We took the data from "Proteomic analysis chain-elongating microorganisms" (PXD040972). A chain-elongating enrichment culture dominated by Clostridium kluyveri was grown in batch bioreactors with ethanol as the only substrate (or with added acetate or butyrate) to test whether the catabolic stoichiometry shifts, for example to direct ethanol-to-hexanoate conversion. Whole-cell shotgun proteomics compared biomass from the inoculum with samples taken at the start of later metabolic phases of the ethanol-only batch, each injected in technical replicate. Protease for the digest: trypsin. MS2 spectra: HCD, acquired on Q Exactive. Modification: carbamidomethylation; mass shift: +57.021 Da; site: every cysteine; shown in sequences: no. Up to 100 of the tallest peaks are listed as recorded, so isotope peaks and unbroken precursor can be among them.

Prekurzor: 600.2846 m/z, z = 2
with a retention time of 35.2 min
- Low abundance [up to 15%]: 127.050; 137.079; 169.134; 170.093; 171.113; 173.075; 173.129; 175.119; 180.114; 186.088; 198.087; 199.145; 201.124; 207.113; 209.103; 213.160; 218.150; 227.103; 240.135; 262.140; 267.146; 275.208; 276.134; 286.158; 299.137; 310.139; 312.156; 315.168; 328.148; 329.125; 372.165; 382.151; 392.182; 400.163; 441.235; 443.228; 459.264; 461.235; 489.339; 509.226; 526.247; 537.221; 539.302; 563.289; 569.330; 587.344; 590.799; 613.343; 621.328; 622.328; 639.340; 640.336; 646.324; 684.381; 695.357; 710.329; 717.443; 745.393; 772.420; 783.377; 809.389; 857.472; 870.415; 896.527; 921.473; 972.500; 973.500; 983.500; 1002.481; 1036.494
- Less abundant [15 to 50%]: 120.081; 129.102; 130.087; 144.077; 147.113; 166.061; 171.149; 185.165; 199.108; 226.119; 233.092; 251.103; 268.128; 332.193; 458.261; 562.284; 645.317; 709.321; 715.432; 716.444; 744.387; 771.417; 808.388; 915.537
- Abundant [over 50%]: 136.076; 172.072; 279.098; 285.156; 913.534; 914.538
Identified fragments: 136.076 (immonium Y); 279.098 (b2); 129.102 (y1-H2O); 147.113 (y1); 251.103 (a2); 709.321 (y6); 645.317 (y6-CH4SO); 130.087 (y1-NH3); 744.387 (y7-CH4SO); 562.284 (y5); 808.388 (y7); 332.193 (y3); 392.182 (b3); 857.472 (y8-CH4SO); 972.500 (y9-CH4SO); 218.150 (y2); 745.393 (y7-CH4SO iso1); 461.235 (y4); 201.124 (y2-NH3); 646.324 (y6-CH4SO iso1); 137.079 (immonium Y iso1); 563.289 (y5 iso1); 1036.494 (y9); 809.389 (y7 iso1); 443.228 (y4-H2O); 710.329 (y6 iso1); 315.168 (y3-NH3); 921.473 (y8); 973.500 (y9-CH4SO iso1)
Candidates, best first:
1. YDIVM(+15.99)TENAK (99%)
PTMs: oxidation on M5
Formula: C51H82N12O19S
Precursor error: +0.5 ppm
Share of listed intensity explained: 36%
Bonds covered: 9 of 9
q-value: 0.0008